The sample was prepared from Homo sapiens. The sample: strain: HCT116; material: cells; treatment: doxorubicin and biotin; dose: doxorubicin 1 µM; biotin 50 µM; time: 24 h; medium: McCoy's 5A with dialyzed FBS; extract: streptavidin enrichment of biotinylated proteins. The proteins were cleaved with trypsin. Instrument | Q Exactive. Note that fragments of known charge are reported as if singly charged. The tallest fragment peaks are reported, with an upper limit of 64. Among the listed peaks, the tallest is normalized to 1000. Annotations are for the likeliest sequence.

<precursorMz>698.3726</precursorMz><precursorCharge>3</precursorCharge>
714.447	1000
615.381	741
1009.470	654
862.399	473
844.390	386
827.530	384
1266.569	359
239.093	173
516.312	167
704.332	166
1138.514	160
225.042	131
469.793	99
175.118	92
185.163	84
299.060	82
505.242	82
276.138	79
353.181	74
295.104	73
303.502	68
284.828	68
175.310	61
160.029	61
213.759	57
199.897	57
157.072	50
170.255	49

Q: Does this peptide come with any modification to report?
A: Reportable modification: yes; cyclisation to pyroglutamate on the N-terminus.

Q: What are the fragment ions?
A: 175.118 -> y1; 516.312 -> y4; 615.381 -> y5; 714.447 -> y6; 827.530 -> y7; 704.332 -> b7; 862.399 -> b9; 1009.470 -> b10; 505.242 -> b10 2+; 1138.514 -> b11; 1266.569 -> b12; 844.390 -> b9-H2O

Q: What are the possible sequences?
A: [Gln->pyro-Glu]-QGGVHELSAFEQLVVELVR [99%]

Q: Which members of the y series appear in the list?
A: y1, y4, y5, y6 and y7.